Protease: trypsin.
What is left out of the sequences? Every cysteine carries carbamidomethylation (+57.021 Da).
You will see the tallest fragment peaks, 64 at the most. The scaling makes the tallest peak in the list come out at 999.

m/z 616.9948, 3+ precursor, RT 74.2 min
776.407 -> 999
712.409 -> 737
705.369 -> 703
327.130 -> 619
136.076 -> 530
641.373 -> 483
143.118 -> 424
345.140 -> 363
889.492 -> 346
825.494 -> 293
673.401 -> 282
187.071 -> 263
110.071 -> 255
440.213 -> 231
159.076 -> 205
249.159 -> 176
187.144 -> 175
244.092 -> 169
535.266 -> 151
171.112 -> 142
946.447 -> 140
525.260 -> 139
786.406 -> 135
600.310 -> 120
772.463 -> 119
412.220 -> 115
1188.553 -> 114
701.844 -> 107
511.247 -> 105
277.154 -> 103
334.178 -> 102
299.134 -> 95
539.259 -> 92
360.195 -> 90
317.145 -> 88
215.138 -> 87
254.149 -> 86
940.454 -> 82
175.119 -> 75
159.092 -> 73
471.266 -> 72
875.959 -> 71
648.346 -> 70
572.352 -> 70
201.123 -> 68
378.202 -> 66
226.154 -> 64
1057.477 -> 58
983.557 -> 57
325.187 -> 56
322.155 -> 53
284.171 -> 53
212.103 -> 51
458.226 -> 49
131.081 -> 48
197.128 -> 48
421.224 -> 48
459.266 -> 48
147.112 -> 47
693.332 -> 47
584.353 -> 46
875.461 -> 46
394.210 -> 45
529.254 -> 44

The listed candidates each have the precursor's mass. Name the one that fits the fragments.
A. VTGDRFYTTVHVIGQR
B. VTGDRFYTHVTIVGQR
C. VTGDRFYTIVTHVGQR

B (VTGDRFYTHVTIVGQR).

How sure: firm, 99%
Marked peaks:
| m/z | ion |
|---|---|
| 110.071 | imm. H |
| 136.076 | imm. Y |
| 175.119 | y1 |
| 201.123 | b2 |
| 360.195 | y3 |
| 459.266 | y4 |
| 539.259 | b9^2 |
| 572.352 | y5 |
| 673.401 | y6 |
| 772.463 | y7 |
| 875.461 | y15^2 |
| 875.959 | y15^2+i |
| 940.454 | b8 |